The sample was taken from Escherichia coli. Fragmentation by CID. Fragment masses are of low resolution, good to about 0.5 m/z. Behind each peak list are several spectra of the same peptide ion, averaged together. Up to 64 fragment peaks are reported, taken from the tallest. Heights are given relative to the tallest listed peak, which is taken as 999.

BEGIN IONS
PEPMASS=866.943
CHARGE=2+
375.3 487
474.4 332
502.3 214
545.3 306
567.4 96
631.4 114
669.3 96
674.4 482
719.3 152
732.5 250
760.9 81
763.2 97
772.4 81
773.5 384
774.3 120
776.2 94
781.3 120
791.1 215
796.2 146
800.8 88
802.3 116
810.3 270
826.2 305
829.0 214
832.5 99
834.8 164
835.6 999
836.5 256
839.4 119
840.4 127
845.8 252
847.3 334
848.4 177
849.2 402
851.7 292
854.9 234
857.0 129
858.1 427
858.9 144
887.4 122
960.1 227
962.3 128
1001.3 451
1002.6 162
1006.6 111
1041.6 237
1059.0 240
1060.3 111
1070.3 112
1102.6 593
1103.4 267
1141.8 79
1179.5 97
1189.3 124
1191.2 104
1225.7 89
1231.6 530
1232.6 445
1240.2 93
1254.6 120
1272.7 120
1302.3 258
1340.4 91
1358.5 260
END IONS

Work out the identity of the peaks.
- y3, 375.3
- y4, 474.4
- b5, 502.3
- y5, 545.3
- b6, 631.4
- y6, 674.4
- b7, 732.5
- y7, 773.5
- b8, 847.3
- b8 isotope, 848.4
- precursor-H2O^2+, 858.1
- y9, 1001.3
- b10-H2O, 1041.6
- y10, 1102.6
- y10 isotope, 1103.4
- y11, 1231.6
- y11 isotope, 1232.6
- b13, 1358.5

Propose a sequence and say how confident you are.
  IGM(ox)LAETDIVEAVAER | secure